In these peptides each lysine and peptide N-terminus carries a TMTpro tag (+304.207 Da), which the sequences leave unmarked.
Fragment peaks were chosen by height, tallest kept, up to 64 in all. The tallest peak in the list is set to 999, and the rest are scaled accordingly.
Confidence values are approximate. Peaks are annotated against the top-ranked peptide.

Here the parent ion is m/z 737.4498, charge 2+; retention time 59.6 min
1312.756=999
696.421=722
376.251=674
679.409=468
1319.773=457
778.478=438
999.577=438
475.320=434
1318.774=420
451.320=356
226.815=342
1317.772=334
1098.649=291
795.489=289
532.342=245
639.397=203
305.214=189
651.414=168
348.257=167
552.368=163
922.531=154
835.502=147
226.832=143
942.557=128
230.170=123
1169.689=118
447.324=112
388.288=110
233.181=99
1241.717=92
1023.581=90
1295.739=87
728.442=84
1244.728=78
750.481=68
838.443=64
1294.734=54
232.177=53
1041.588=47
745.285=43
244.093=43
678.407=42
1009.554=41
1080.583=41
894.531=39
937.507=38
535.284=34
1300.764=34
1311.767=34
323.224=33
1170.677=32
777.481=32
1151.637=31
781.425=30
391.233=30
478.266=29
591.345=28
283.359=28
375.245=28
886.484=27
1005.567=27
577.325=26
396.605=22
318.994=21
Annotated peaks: y4 (696.421); b1 (376.251); b4 (679.409); b5 (778.478); y7 (999.577); b2 (475.320); y1 (451.320); y8 (1098.649); y5 (795.489); b3 (532.342); y3 (639.397); cleaved tag (305.214); a4 (651.414); a1 (348.257); y2 (552.368); b7 (922.531); b6 (835.502); y6 (942.557); a2 (447.324); b8 (1023.581); precursor-H2O²⁺ (728.442); a5 (750.481); y4-H2O (678.407); a7 (894.531); y5-H2O (777.481); b8-H2O (1005.567)
Peptide call: AVGFVGSTK - 99%
Calculated monoisotopic mass: 1472.8848 Da
Precursor mass error: +0.2 ppm
Share of listed intensity explained: 59%
Cleavages seen: 8 of 8
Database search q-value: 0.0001
Source protein: Methylmalonate-semialdehyde dehydrogenase (mmsA, Q6MMT9)
Location: 226-234
Taxon: Bdellovibrio bacteriovorus
Neutral mass: 1472.885 Da
Stretches of unproven order: none

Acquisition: Biological source: Bdellovibrio bacteriovorus HD100. Experimental condition: strain: HD100 and K-12 MG1655; material: cell pellet; genotype: wild type; medium: Ca/HEPES buffer. Protease: trypsin. Tandem mass spectra were obtained on Orbitrap Fusion Lumos.